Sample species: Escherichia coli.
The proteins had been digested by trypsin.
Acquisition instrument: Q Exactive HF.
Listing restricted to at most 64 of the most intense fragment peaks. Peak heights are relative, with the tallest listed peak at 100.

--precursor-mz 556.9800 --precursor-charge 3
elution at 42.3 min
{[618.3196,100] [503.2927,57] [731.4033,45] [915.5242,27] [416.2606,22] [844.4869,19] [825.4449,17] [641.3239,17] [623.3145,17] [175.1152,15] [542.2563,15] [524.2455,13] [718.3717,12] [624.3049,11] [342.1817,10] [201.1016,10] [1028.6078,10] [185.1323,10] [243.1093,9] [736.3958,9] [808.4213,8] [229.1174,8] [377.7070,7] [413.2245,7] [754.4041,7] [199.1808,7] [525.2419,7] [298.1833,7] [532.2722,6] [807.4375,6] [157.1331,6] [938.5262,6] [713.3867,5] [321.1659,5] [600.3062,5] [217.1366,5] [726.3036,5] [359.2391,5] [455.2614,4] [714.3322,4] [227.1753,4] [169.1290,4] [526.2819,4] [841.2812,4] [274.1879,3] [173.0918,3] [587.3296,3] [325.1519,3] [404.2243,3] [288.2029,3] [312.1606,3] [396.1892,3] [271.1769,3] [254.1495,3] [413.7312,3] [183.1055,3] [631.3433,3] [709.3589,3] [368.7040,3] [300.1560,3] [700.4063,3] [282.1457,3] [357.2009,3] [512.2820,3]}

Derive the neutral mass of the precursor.
In daltons, 1667.918, from (m/z − 1.00728) × 3.

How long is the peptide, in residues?
16 residues in total.

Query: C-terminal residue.
Arginine, symbol R.

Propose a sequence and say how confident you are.
EAVNQVIALLDSGALR, probability 0.99

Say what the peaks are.
y6 618.32; y5 503.29; y7 731.40; y9 915.52; y4 416.26; y8 844.49; b8 825.44; b6 641.32; b6-18 623.31; b5 542.26; b5-18 524.25; y10 1028.61; int(NQ) 243.11; b7-18 736.40; b8-17 808.42; int(LD) 229.12; b7 754.40; int(LL-28) 199.18; b8-18 807.44; b9 938.53; y7-18 713.39; y6-18 600.31; y3 359.24; int(NQVI) 455.26; int(LL) 227.18; a2 173.09; y2 288.20; b4-18 396.19; y2-17 271.18; b3 300.16; b3-18 282.15; y7-18^2+ 357.20

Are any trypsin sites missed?
No, none.

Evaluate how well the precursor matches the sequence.
Expected m/z 556.9808; deviation -1.5 ppm.

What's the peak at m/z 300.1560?
At m/z 300.1560 the ion is b3, which denotes the first 3 residues (EAV), charge 1+.

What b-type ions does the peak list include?
b3, b5, b6, b7, b8 and b9.